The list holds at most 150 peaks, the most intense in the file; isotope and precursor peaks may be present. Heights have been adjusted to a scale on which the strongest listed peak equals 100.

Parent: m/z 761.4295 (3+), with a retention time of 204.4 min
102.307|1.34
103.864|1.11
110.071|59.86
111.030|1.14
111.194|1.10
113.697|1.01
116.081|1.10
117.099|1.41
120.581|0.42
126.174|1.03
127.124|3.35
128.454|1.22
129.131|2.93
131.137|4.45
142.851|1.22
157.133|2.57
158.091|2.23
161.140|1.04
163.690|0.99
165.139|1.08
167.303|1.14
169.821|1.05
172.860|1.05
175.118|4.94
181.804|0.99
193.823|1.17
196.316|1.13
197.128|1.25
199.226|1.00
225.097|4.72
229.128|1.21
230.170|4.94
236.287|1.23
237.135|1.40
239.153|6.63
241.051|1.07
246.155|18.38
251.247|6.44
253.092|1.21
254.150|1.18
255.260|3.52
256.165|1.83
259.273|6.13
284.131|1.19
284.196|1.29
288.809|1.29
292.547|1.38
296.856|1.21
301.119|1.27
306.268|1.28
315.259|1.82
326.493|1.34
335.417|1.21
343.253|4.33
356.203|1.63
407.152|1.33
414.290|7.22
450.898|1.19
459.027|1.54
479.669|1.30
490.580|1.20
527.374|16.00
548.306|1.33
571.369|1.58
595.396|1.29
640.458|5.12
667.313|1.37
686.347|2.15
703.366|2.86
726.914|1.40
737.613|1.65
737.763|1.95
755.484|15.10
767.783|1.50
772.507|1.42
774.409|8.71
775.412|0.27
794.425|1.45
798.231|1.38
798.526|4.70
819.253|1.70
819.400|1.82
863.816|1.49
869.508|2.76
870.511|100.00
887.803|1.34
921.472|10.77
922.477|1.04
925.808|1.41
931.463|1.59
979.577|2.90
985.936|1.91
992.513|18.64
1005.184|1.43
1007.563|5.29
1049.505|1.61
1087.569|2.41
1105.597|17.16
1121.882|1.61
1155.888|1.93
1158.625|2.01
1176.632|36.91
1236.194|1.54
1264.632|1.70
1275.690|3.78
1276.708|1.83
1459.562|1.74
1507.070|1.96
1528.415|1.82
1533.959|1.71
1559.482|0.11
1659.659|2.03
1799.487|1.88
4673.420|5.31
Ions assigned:
175.12	y1 +R
246.16	y2 +A
703.37	y7
774.41	y8 +A
921.47	y9 +F
992.51	y10 +A
1105.60	y11 +L
1176.63	y12 +A
1275.69	y13 +V
343.25	b1 +[+229.1629]-I
414.29	b2 +A
527.37	b3 +L
640.46	b4 +L
755.48	b5 +D
870.51	b6 +D
1007.56	b7 +H
158.09	y1-NH3
229.13	y2-NH3
686.35	y7-NH3
1158.63	y12-H2O
315.26	a1
979.58	a7
225.10	internal DH-CO
237.14	internal HV
253.09	internal DH
256.17	internal ALA
284.20	internal VAL
110.07	imm H
230.17	whole tag
127.12	reporter
129.13	reporter
131.14	reporter
775.41	y8 iso1
922.48	y9 iso1
Candidate: [+229.1629]-IALLDDHVALAFAGLTADAR (confidence 99%)
PTMs: a TMT 6/10/11-plex tag on the N-terminus | Formula: C100[13C]4H169N26[15N]O30 | Monoisotopic mass: 2281.2633 Da | Error: +1.5 ppm | Cleavages seen: 15 of 19 | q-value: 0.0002 | Neutral mass: 2281.267 Da | Order not shown by the fragments: G14-D18

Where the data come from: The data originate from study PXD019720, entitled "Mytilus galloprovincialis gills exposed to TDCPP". Species sampled: Mytilus galloprovincialis. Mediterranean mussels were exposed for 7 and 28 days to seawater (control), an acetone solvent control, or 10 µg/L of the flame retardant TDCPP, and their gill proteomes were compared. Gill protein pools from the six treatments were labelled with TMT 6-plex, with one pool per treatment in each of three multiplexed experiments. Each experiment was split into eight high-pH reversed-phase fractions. Digestion was done with trypsin. Recorded on LTQ Orbitrap Elite.